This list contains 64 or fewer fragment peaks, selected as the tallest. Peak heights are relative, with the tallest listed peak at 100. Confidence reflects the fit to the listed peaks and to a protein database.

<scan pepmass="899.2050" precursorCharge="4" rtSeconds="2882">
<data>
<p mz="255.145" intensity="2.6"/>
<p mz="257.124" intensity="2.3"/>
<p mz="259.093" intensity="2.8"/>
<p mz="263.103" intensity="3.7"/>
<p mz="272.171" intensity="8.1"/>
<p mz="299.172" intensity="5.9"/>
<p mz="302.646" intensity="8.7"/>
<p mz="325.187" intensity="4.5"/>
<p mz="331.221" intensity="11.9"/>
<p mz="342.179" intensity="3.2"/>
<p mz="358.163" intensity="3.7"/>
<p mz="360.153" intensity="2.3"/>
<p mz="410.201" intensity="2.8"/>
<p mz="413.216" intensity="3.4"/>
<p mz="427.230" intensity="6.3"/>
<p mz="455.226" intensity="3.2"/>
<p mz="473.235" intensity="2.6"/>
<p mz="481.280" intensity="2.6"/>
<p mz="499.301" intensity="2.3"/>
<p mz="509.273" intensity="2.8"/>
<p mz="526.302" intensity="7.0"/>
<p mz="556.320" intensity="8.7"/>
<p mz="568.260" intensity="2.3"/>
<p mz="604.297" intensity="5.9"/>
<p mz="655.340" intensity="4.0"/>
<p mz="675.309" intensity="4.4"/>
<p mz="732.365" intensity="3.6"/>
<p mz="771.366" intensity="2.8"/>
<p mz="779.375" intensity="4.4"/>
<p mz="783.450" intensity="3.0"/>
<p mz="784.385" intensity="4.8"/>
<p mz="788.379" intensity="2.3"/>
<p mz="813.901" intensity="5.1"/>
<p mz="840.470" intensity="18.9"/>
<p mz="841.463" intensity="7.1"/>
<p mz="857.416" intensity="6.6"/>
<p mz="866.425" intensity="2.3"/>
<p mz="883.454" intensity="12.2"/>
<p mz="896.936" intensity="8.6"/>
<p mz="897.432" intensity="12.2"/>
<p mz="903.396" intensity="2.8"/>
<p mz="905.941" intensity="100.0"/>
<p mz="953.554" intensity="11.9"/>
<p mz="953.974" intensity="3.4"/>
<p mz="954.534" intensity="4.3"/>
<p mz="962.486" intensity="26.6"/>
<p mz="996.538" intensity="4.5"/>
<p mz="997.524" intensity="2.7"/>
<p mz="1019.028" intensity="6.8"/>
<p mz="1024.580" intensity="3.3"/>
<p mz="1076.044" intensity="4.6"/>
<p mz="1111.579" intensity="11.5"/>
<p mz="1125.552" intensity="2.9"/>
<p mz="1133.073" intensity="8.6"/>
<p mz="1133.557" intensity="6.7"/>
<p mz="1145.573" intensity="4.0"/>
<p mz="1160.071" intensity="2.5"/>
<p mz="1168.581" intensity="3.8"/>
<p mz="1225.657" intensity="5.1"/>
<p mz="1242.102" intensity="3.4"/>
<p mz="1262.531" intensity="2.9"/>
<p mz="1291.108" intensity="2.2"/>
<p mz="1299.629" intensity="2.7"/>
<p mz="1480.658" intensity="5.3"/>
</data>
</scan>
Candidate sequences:
1. LGQQVEEVIDFANNLLPSYASEKESIIC[Carbamidomethyl]DRR | 0.99
Modified residues: carbamidomethylation on C28
Precursor mass error: +2.1 ppm
Matched intensity: 64%
Bond coverage: 17 of 30
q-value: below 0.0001
From protein: Spectrin beta chain (EmuJ_000849000, A0A068YF82)
Protein positions: 1853-1883
Residues the ladder does not order: L1-Q3, D10-F11, A20-D29
Interpreted peaks: y15^2 905.94 | y16^2 962.49 | y15-17^2 897.43 | b8 883.45 | y2 331.22 | y15-18^2 896.94 | y19^2 1133.07 | b5 526.30 | y17^2 1019.03 | y14^2 857.42 | b4 427.23 | b3 299.17 | y15^3 604.30 | y13^2 813.90 | b7 784.39 | y18^2 1076.04 | b9 996.54 | b6 655.34 | y20^2 1168.58 | internal VEE 358.16 | internal DF 263.10 | y12^2 732.37 | internal GQQV 413.22 | y16-17^2 953.97 | internal NNL 342.18 | b4-17 410.20 | b5-17 509.27 | internal EE 259.09 | y22^2 1299.63 | y20-17^2 1160.07 | b8-17 866.43 | internal QQ 257.12
Another precursor seems to contribute: GTNSLWEDPDFPLNSAIGNIGNLPR (3+, m/z 899.78): y2 272.17 | b4 360.15 | b5 473.24 | y4 499.30 | y5 556.32 | y7 783.45 | y8 840.47 | y9 953.55 | b11 1262.53

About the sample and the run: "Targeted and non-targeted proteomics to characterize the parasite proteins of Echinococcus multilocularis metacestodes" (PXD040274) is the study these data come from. The sample analysed here came from Echinococcus multilocularis. The sample: material: metacestode vesicle tissue; method: nanoLC C18, Q Exactive, data-dependent label-free. Proteins were digested with trypsin. Fragmented by HCD.